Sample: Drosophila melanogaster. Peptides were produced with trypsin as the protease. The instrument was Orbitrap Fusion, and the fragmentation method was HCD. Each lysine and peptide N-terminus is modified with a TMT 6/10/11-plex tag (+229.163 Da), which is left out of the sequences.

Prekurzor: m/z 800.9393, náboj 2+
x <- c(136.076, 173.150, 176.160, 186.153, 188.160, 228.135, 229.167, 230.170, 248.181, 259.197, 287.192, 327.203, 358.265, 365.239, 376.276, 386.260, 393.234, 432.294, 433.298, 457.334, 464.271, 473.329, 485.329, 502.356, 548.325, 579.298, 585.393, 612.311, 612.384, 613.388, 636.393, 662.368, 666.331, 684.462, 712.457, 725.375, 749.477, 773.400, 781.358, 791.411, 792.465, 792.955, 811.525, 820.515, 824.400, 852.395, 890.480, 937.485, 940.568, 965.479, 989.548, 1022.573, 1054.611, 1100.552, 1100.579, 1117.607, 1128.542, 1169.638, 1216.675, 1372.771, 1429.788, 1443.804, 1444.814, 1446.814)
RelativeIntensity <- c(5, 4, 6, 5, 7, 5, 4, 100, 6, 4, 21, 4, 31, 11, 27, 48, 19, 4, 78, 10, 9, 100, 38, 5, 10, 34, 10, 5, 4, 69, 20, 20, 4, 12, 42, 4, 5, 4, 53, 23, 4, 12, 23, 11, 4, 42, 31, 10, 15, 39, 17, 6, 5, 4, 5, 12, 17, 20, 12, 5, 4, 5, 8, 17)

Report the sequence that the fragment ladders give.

The precursor at m/z 800.9393, charge 2+, has a neutral mass of 1599.864 Da.

For the y series, read from the C-terminus and start from water plus a proton (19.018):
y1 376.276: +357.258 = K(+229.16)
y2 473.329: +97.053 = P
y3 636.393: +163.064 = Y
y4 749.477: +113.084 = L/I
y5 820.515: +71.038 = A
y7 1022.573: +202.058 = tentatively A + M, or C + V, or D + S, order unknown
The gap from the last y ion to the whole peptide (MH+) is 578.30, which corresponds to tentatively W + Y, after taking off the terminal +229.16, order unknown

We read the b series from the N-terminus, starting from a proton (1.007):
b1 393.234: +392.227 = Y with the terminal +229.16
b2 464.271: +71.037 = A
b3 579.298: +115.027 = D
b4 666.331: +87.033 = S
b5 781.358: +115.027 = D
b6 852.395: +71.037 = A
b7 965.479: +113.084 = L/I
b8 1128.542: +163.063 = Y
Subtract the last b ion from the whole peptide (MH+, less water): 454.32 = tentatively K(+229.16) + P, order unknown

Match = YADSDALYPK, mass (calc.) = 1599.855 Da. The mass differences alone cannot distinguish L from I.

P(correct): 90%
Identified fragments:
y2 473.329
intact tag 230.170
b5 781.358
b6 852.395
b7 965.479
b3 579.298
y1-H2O 358.265
y1 376.276
y3 636.393
b1 393.234
b8 1128.542
a1 365.239
y5 820.515
a7 937.485
b2 464.271
y7 1022.573
Imm-Y 136.076
y4 749.477
a8 1100.552
a6 824.400
b4 666.331